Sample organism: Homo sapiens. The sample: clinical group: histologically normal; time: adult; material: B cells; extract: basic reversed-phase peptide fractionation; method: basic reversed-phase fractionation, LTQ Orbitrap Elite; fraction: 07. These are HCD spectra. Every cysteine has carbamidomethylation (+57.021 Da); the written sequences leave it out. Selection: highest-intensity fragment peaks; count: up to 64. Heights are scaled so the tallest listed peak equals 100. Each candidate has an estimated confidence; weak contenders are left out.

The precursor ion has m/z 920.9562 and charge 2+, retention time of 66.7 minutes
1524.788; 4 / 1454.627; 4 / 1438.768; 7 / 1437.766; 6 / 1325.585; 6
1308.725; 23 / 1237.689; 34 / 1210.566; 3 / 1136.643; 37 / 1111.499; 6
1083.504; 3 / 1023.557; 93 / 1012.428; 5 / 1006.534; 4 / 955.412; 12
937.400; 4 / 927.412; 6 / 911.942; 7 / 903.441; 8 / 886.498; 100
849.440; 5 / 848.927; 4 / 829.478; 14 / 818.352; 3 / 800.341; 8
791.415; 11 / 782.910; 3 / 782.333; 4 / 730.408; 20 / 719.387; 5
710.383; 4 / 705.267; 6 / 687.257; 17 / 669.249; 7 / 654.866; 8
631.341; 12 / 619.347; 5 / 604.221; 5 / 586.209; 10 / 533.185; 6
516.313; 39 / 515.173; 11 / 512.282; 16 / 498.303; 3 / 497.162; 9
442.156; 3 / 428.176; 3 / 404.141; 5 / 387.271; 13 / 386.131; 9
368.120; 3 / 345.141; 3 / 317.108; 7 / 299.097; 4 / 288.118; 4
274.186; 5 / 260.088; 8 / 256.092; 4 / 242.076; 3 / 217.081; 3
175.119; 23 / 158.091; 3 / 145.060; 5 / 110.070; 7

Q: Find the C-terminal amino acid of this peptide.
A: Arginine, symbol R.

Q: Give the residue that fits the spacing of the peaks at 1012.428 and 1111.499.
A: With a residue mass of 99.068, valine (V) matches the gap of 99.071.

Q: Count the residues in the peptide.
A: Residues: 18.

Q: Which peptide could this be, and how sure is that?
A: SGDGSEATLHGVVDELVR 99%

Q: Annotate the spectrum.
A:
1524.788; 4 y14 / 1454.627; 4 b15 / 1438.768; 7 y13+i / 1437.766; 6 y13 / 1325.585; 6 b14
1308.725; 23 y12 / 1237.689; 34 y11 / 1210.566; 3 b13 / 1136.643; 37 y10 / 1111.499; 6 b12
1083.504; 3 a12 / 1023.557; 93 y9 / 1012.428; 5 b11 / 1006.534; 4 y9-NH3 / 955.412; 12 b10
937.400; 4 b10-H2O / 927.412; 6 a10 / 911.942; 7 precursor-H2O(2+) / 903.441; 8 unassigned / 886.498; 100 y8
849.440; 5 unassigned / 848.927; 4 y16(2+) / 829.478; 14 y7 / 818.352; 3 b9 / 800.341; 8 b9-H2O
791.415; 11 y15(2+) / 782.910; 3 unassigned / 782.333; 4 unassigned / 730.408; 20 y6 / 719.387; 5 y13(2+)
710.383; 4 y13-H2O(2+) / 705.267; 6 b8 / 687.257; 17 b8-H2O / 669.249; 7 unassigned / 654.866; 8 y12(2+)
631.341; 12 y5 / 619.347; 5 y11(2+) / 604.221; 5 b7 / 586.209; 10 b7-H2O / 533.185; 6 b6
516.313; 39 y4 / 515.173; 11 b6-H2O / 512.282; 16 y9(2+) / 498.303; 3 y4-H2O / 497.162; 9 unassigned
442.156; 3 unassigned / 428.176; 3 unassigned / 404.141; 5 b5 / 387.271; 13 y3 / 386.131; 9 b5-H2O
368.120; 3 unassigned / 345.141; 3 int GSEA / 317.108; 7 b4 / 299.097; 4 b4-H2O / 288.118; 4 int SEA
274.186; 5 y2 / 260.088; 8 b3 / 256.092; 4 unassigned / 242.076; 3 b3-H2O / 217.081; 3 int SE
175.119; 23 y1 / 158.091; 3 y1-NH3 / 145.060; 5 b2 / 110.070; 7 immonium H

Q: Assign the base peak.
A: The ion y8 gives the peak at m/z 886.498; it corresponds to the last 8 residues (GVVDELVR), charge 1+.

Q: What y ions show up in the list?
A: y1, y2, y3, y4, y5, y6, y7, y8, y9, y10, y11, y12, y13, y14, y15 and y16.

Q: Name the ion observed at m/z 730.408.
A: At m/z 730.408: y6, corresponding to the last 6 residues (VDELVR), charge 1+.